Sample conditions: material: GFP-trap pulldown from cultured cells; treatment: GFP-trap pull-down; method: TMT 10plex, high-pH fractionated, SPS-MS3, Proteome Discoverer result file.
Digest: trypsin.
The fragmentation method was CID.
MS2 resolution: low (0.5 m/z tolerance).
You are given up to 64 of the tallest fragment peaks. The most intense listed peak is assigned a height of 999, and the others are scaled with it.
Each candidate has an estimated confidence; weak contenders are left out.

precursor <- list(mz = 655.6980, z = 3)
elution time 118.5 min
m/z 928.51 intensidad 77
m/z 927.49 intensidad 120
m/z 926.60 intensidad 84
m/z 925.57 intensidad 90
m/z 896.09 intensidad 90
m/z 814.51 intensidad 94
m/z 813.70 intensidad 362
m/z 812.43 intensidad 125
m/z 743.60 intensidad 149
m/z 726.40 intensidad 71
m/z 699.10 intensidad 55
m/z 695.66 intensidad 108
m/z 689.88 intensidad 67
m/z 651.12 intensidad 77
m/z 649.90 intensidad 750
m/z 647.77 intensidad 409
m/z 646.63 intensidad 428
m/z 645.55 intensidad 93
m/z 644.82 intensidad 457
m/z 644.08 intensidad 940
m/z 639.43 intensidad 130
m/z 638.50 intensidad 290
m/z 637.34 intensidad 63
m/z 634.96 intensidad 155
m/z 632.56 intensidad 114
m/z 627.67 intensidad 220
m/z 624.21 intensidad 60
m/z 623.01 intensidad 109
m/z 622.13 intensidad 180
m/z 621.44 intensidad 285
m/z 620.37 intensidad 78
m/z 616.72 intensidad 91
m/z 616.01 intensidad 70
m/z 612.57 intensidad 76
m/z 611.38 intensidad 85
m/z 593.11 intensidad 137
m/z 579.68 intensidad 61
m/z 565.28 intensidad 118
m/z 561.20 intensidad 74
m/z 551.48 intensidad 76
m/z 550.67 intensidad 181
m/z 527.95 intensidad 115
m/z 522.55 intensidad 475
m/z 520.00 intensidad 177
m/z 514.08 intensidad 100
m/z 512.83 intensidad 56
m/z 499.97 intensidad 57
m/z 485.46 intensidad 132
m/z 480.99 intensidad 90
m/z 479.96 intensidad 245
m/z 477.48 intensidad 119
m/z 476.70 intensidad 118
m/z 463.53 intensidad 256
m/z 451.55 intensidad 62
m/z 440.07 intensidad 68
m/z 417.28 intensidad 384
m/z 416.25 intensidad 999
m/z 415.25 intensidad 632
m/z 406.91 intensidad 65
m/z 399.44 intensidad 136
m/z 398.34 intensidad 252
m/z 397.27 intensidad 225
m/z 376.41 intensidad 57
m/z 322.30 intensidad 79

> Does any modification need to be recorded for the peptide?
Yes, record a TMT 6/10/11-plex tag on the N-terminus and oxidation on M12.

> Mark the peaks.
322.30,y2+ +FR
627.67,y5+ +M(ox)SA
813.70,y7+ +SV
927.49,y8+ +N
520.00,b8++
743.60,b12++
376.41,y3-NH3+
463.53,y4-NH3+ or b7++
649.90,p-H2O+++
814.51,y7+ iso1
928.51,y8+ iso1

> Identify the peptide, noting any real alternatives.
{"(tmt)-LGNNALLLNSVM(ox)SAFR": "confident, 99%"}

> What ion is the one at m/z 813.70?
m/z 813.70 is assigned as y7+, that is, the last 7 residues (SVMSAFR), charge 1+.